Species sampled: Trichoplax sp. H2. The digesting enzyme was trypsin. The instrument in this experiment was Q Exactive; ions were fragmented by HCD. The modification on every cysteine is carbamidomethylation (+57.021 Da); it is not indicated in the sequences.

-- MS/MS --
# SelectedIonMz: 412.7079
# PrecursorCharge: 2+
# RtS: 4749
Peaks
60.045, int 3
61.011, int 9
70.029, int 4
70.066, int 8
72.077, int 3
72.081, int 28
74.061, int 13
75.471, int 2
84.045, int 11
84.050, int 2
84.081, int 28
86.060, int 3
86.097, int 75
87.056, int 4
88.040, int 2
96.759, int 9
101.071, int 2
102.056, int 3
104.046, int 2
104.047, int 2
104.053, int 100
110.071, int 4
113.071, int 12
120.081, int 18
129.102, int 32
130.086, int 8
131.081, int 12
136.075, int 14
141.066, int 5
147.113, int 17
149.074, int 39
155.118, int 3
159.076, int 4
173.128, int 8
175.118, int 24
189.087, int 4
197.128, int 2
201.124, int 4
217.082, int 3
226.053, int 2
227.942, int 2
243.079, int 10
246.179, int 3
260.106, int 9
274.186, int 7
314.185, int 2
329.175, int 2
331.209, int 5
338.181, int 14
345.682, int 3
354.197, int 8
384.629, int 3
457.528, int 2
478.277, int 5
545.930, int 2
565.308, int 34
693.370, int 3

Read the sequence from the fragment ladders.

With m/z 412.7079 and charge 2+, the precursor has a neutral mass of 823.401 Da.

y series, read from the C-terminus, beginning at water plus a proton (19.018):
y1 175.118: +156.100 = R
y2 274.186: +99.068 = V
y3 331.209: +57.023 = G
y4 478.277: +147.068 = F
y5 565.308: +87.031 = S
y6 693.370: +128.062 = Q
Last y ion to whole peptide (MH+): 131.04 = M

The spectrum is assigned to MQSFGVR, calculated mass 823.401 Da.

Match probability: 99%
Peak annotations:
imm. S	60.05
imm. V	72.08
imm. Q-NH3	84.05
imm. Q	101.07
imm. M	104.05
imm. F	120.08
y1	175.12
b2-NH3	243.08
b2	260.11
y2	274.19
y3-NH3	314.19
y3	331.21
y6-H2O++	338.18
y4	478.28
y5	565.31
y6	693.37